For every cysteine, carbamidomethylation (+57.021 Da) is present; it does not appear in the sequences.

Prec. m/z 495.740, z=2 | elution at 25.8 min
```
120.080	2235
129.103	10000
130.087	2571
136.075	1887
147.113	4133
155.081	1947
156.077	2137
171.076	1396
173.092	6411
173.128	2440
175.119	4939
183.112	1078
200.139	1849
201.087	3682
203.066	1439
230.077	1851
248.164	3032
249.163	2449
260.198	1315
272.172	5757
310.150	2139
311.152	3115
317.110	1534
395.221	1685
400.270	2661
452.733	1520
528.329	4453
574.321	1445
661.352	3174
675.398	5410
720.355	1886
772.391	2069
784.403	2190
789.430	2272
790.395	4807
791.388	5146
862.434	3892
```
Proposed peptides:
  AEESGQELK - almost certain
PTMs: none
Bonds covered: 5 of 8
Source protein: Nuclear mitotic apparatus protein 1 (Numa1, F1LW91)
Organism: Rattus norvegicus
Precursor neutral mass: 989.465 Da
Stretches of unproven order: A1-E2, G5-E7
Annotation:
* 129.10 = y1-H2O
* 130.09 = y1-NH3
* 147.11 = y1
* 173.09 = a2
* 201.09 = b2
* 260.20 = y2
* 574.32 = y5
* 661.35 = y6
* 772.39 = y7-H2O
* 790.40 = y7

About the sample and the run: The biological material was derived from Rattus norvegicus. Conditions of this sample: material: neonatal cardiomyocyte and sympathetic neuron co-culture cells; treatment: co-culture with sympathetic stellate neurons. The peptides come from proteins digested with trypsin. What were the spectra measured on? Q Exactive.